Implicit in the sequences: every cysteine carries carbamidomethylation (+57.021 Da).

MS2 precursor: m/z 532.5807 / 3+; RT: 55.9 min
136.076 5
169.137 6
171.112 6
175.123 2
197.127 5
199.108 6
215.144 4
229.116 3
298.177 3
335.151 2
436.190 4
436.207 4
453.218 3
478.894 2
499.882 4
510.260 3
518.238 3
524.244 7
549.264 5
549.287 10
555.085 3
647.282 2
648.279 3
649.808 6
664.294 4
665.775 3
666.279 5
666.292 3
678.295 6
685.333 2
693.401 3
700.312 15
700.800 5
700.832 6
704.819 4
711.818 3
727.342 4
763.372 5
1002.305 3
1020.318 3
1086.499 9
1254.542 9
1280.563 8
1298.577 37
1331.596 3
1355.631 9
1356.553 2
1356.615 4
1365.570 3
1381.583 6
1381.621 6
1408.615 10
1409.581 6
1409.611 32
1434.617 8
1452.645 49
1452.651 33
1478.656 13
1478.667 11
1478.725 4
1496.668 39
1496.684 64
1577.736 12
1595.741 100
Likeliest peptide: unidentified

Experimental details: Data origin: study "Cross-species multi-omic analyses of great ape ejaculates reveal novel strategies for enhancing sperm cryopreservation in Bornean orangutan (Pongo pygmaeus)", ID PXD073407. The study's record names Pan troglodytes and Pongo pygmaeus. The sample: material: sperm cells. The digestion used trypsin. What were the spectra measured on? Orbitrap Fusion.